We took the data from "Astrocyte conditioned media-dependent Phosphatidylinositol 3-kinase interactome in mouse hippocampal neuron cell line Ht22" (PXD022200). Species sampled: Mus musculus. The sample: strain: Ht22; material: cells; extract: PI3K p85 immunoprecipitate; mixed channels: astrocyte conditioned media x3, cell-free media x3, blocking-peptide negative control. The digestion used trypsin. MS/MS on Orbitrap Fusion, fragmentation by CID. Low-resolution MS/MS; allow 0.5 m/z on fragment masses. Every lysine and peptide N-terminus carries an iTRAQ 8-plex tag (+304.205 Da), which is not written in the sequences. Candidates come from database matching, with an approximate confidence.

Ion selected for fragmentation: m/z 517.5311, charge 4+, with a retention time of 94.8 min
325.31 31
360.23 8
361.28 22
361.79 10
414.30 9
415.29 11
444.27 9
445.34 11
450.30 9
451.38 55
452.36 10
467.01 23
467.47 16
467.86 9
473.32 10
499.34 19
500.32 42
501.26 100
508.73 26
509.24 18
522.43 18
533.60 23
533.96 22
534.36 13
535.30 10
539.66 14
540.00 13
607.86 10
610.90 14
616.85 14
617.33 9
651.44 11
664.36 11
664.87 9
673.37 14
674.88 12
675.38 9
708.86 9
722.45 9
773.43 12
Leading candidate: DDPSQSANLLAEAK
Reliability: strong, 90%
PTMs: only the fixed ones | Explained intensity: 25% | Source protein: Immunoglobulin G-binding protein A (spa, P38507) | Organism: Staphylococcus aureus | Measured neutral mass: 2066.095 Da | Stretches of unproven order: D1-S4, S6-L9
Peak assignments:
y1 451.38
y2 522.43
y3 651.44
y4 722.45
y9++ 610.90
y10++ 674.88
b9++ 616.85
b10++ 673.37
b11++ 708.86
b12++ 773.43
y1 iso1 452.36